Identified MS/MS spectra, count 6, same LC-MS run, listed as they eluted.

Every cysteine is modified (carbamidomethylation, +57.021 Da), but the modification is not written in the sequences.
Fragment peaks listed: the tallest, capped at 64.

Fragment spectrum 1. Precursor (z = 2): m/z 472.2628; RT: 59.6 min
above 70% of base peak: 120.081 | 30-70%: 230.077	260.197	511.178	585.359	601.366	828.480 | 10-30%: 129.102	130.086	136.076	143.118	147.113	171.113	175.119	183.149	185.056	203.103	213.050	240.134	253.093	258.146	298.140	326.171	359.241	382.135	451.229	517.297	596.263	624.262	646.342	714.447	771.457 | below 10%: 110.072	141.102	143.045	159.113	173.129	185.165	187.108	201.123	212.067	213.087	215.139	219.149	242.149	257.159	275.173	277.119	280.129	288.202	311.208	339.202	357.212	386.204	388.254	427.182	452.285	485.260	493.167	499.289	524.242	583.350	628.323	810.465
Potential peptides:
  DNLELALR (0.99)
Modifications: none | Precursor error: -2.5 ppm | Protein's organism: Drosophila melanogaster | Residues whose order the peaks leave open: E4-L5
Peak annotations:
mz,ion
175.119,y1
288.202,y2
359.241,y3
601.366,y5
714.447,y6
828.480,y7
230.077,b2
583.350,y5-H2O
212.067,b2-H2O
213.050,b2-NH3
Probably co-isolated: DHEEIFEEIQK, 3+, precursor 472.89. Ions: y1 147.113, b2 253.093, y2 275.173, b3 382.135, y3 388.254, b4 511.178, y4 517.297, b5 624.262, y5 646.342

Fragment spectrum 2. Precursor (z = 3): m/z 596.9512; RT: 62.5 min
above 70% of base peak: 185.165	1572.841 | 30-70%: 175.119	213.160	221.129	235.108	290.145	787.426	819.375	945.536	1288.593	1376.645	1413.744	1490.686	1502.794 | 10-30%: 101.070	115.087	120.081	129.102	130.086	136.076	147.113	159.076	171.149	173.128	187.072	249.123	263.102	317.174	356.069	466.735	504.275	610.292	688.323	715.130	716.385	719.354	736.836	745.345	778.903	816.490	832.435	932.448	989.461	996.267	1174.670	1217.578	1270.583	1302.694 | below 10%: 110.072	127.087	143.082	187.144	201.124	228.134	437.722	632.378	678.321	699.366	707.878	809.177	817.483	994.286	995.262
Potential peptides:
  DALNSALDDELARDDR (0.99)
Modifications: none | Precursor error: +1.8 ppm | Protein's organism: Drosophila melanogaster | Residues whose order the peaks leave open: D1-A2, S5-A6, L7-D8, E10-D14
Peak annotations:
mz,ion
175.119,y1
290.145,y2
437.722,y7²⁺
989.461,y8
1217.578,y10
688.323,y12²⁺
745.345,y13²⁺
187.072,b2
736.836,y13-NH3²⁺
159.076,a2

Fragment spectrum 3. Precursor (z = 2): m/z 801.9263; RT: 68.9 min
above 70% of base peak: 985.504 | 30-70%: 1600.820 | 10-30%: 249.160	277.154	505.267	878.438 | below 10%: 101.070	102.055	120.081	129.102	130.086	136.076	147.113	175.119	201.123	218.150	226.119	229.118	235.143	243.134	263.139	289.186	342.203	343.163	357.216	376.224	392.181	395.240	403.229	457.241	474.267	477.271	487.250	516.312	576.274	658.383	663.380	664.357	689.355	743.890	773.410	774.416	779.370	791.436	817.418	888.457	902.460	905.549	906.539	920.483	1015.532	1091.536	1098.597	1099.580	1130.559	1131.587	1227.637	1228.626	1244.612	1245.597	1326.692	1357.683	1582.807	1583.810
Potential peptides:
  IYVEIPAQLANTDR (0.99)
Modifications: none | Precursor error: -2.0 ppm | Residues whose order the peaks leave open: I1-Y2, A10-D13
Peak annotations:
mz,ion
175.119,y1
576.274,y5
689.355,y6
817.418,y7
888.457,y8
985.504,y9
1098.597,y10
1227.637,y11
1326.692,y12
277.154,b2
376.224,b3
505.267,b4
487.250,b4-H2O
249.160,a2
477.271,a4
201.123,int(VE-CO)
229.118,int(VE)
235.143,int(YV-CO)
243.134,int(EI)
263.139,int(YV)
342.203,int(VEI)
392.181,int(YVE)
101.070,imm Q
102.055,imm E
136.076,imm Y

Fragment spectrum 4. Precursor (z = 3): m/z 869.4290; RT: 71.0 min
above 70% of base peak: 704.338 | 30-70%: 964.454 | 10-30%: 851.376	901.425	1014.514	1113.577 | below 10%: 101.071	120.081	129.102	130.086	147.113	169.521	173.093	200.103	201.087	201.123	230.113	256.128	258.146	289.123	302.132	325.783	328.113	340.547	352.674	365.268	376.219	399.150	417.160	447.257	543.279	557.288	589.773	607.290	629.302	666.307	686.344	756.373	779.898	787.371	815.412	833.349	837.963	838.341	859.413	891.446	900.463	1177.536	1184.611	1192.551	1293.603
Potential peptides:
  AQESKEDLLVAETDILM[+15.9949]PCATQK (0.99)
Modifications: oxidation on M17 | Precursor error: +1.4 ppm | Protein's organism: Drosophila melanogaster | Residues whose order the peaks leave open: A1-Q2, E3-L8, T13-I15, T21-Q22
Peak annotations:
mz,ion
147.113,y1
376.219,y3
447.257,y4
607.290,y5
704.338,y6
352.674,y6²⁺
851.376,y7
964.454,y8
1293.603,y11
200.103,b2
901.425,b8
1014.514,b9
1113.577,b10
557.288,b10²⁺
1184.611,b11
129.102,y1-H2O
130.086,y1-NH3
258.146,y2-NH3
787.371,y7-CH4SO
900.463,y8-CH4SO
399.150,b4-NH3
756.373,b14-H2O²⁺
173.093,int(AT)
201.087,int(AE)
230.113,int(TQ)
302.132,int(AET)
417.160,int(AETD)
101.071,imm Q

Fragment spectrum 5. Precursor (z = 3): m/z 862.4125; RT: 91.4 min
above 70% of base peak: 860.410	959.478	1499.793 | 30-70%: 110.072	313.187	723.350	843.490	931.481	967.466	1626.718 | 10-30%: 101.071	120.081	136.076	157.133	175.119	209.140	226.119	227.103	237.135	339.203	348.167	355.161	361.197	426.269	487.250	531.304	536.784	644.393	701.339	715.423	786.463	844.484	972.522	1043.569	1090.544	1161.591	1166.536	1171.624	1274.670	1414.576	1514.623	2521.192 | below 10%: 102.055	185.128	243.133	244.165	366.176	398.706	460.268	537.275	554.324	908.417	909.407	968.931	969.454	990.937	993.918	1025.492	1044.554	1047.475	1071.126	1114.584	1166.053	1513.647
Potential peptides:
  HVEPLM[+15.9949]HVIVDDFEEEIMCVK (0.90)
Modifications: oxidation on M6 | Precursor error: +5.6 ppm | Protein's organism: Drosophila melanogaster | Residues whose order the peaks leave open: H1-V2, P4-M6, F13-E14, E15-K21
Peak annotations:
mz,ion
908.417,y7
1414.576,y11
1513.647,y12
1626.718,y13
237.135,b2
366.176,b3
723.350,b6
860.410,b7
959.478,b8
536.784,b9²⁺
1171.624,b10
701.339,b12²⁺
1166.536,y9-H2O
1166.053,y19-H2O²⁺
348.167,b3-H2O
209.140,a2
931.481,a8
102.055,imm E
110.072,imm H
120.081,imm F
Probably co-isolated: ALQLQGMYEVHVDSMDYPEQAAEGAALAVWR, 4+, precursor 862.91. Ions: y1 175.119, b2 185.128, b3 313.187, y2 361.197, b4 426.269, y3 460.268, y4 531.304, b5 554.324, y6 715.423, y7 786.463, y9 972.522

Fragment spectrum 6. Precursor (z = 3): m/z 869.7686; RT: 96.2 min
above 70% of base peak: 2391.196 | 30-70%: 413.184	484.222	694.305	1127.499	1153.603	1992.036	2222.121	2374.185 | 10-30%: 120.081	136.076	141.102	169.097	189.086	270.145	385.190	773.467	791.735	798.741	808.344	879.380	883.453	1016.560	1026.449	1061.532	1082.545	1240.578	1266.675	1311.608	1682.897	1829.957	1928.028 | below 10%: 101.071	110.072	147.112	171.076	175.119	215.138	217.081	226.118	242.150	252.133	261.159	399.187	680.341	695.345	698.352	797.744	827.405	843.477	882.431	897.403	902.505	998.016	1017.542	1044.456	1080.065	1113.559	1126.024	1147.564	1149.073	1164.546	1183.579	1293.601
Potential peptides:
  SEPATEYFVM[+15.9949]AVIHNEPAIFGLR (0.99)
Modifications: oxidation on M10 | Precursor error: +0.0 ppm | Protein's organism: Drosophila melanogaster | Residues whose order the peaks leave open: S1-E2, A4-T5, E6-Y7, V9-V12, P17-L22
Peak annotations:
mz,ion
175.119,y1
773.467,y7
902.505,y8
1016.560,y9
1153.603,y10
1266.675,y11
1682.897,y15
1829.957,y16
1061.532,y18²⁺
1147.564,y20²⁺
2391.196,y21
797.744,y21³⁺
217.081,b2
2374.185,y21-NH3
189.086,a2
252.133,int(PAT-H2O)
270.145,int(PAT)
399.187,int(EPAT)
110.072,imm H
120.081,imm F
136.076,imm Y

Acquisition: The sample derives from Drosophila melanogaster. Cleaved with trypsin. The data come from Q Exactive.